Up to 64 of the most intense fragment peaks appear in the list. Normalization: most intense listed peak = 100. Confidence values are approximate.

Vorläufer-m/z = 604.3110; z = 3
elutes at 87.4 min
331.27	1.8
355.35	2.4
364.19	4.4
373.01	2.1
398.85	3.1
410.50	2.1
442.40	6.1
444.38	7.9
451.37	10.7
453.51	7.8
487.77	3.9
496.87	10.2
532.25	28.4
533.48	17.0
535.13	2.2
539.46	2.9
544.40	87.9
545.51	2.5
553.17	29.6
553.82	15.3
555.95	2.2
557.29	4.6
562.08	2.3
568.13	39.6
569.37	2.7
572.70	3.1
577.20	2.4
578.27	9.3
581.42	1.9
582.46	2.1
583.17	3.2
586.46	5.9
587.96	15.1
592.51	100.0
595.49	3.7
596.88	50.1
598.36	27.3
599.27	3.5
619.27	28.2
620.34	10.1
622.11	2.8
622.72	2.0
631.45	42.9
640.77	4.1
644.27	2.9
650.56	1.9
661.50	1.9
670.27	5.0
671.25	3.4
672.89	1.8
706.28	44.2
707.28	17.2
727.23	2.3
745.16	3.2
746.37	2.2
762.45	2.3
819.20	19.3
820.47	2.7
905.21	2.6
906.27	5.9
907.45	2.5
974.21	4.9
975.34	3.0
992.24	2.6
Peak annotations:
y4+	532.25
y5+	619.27
y6+	706.28
b3+	557.29
b4+	644.27
b7++	496.87
b8++	553.17
b9++	596.88
b8-H2O++	544.40
b9-H2O++	587.96
b10-H2O++	631.45
b13++ or y7+	819.20
parent-H2O+++	598.36
y5+ iso1	620.34
y6+ iso1	707.28
Sequence: [+229.1629]-TPESTC[+57.0215]SLSSPFLR (99%)
PTMs: a TMT 6/10/11-plex tag on the N-terminus and carbamidomethylation on C6
Elemental formula: C75[13C]4H128N19[15N]O26S
Precursor mass error: -1.2 ppm
Explained intensity: 56%
Backbone bonds with an ion: 6 of 13
From protein: Proteasome assembly chaperone 1 (Psmg1, Q9JK23)
Measured neutral mass: 1809.911 Da

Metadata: Taxon: Mus musculus. Lysates acetone precipitated, reduced, alkylated, trypsin digested, TMT labelled and mixed, high pH reversed-phase fractionated into 24 concatenated fractions; nanoLC C18 on Orbitrap Fusion Lumos in SPS-MS3 mode. The enzyme used for digestion was trypsin. Precursor fragmentation: CID. Fragment tolerance: 0.5 m/z.